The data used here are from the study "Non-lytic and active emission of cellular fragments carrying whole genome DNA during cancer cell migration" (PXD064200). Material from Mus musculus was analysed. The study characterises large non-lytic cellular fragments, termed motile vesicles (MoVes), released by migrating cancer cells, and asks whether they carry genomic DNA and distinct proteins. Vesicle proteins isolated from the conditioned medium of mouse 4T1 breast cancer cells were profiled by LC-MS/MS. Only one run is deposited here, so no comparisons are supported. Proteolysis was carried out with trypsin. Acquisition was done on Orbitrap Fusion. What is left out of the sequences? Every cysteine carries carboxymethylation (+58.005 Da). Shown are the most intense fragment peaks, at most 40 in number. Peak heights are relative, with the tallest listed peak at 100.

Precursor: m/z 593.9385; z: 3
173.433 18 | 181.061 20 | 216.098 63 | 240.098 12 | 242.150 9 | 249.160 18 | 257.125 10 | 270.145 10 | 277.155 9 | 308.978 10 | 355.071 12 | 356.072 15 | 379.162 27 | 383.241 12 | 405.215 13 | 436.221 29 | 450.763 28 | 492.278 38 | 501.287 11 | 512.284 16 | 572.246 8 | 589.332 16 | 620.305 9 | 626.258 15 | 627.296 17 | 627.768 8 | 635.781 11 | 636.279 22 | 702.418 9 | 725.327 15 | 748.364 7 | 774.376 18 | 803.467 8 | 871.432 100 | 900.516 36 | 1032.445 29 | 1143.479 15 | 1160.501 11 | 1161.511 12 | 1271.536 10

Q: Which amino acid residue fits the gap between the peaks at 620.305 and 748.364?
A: The peaks are 128.059 apart, matching glutamine (Q) with residue mass 128.059.

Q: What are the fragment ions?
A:
y3 +HVK 383.241
y4 +E 512.284
y6 +FD 774.376
y7 +P 871.432
y7++ 436.221
y8 +C 1032.445
y9 +Q 1160.501
b2 +SQ 216.098
b3 +Y 379.162
b5 +LQ 620.305
b6 +Q 748.364
y9-NH3 1143.479
y9-NH3++ 572.246
y10-NH3 1271.536
y10-H2O++ 635.781
y10-NH3++ 636.279
int. LQ 242.150
int. YL-CO 249.160
int. QQ 257.125
int. YL 277.155
int. QYL 405.215
int. PFDEH 626.258
int. PFDEHV 725.327
y9 isotope 1161.511

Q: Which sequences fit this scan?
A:
1. SQYLQQCPFDEHVK (prob. 0.99)

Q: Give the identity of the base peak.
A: m/z 871.432 is assigned as y7, that is, the last 7 residues (PFDEHVK), charge 1+.

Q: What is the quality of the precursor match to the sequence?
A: The theoretical value, m/z 593.9384, yields a relative error of +0.2 ppm.

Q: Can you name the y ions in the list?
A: y3, y4, y6, y7, y8 and y9.